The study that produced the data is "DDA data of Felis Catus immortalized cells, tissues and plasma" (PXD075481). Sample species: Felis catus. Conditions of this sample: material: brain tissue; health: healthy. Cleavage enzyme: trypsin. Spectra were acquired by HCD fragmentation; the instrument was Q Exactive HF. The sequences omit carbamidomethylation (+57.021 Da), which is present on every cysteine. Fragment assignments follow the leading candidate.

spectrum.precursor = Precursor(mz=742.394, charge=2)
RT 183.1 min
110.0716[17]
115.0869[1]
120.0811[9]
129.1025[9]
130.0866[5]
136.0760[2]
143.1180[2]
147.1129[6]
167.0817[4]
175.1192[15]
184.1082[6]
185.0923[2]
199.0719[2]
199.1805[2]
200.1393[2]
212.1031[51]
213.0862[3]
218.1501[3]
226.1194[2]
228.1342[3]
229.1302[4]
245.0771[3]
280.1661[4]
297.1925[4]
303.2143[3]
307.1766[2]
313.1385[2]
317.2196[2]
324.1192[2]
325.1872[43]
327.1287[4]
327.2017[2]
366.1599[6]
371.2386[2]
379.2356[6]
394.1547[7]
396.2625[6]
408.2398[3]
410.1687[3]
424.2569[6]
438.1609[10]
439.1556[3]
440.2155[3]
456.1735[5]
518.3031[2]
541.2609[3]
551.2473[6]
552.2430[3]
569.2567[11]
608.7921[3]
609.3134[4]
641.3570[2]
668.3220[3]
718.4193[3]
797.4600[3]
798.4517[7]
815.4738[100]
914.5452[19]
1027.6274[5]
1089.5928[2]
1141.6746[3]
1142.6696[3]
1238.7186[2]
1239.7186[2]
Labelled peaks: y1 = 175.1192, y2 = 303.2143, b2 = 245.0771, b4 = 456.1735, b5 = 569.2567, b6 = 668.3220, y7-H2O = 798.4517, b3-H2O = 324.1192, b4-H2O = 438.1609, b5-H2O = 551.2473, a5 = 541.2609
Likeliest peptide: EDPNLVPSITDKR - 0.99
PTMs: none
Molecular formula: C63H106N18O23
Calculated monoisotopic mass: 1482.7678 Da
Bonds covered: 6 of 12
Protein: Cytochrome c oxidase subunit 5B, mitochondrial (COX5B, A0ABI7XUB4)
Taxon: Felis catus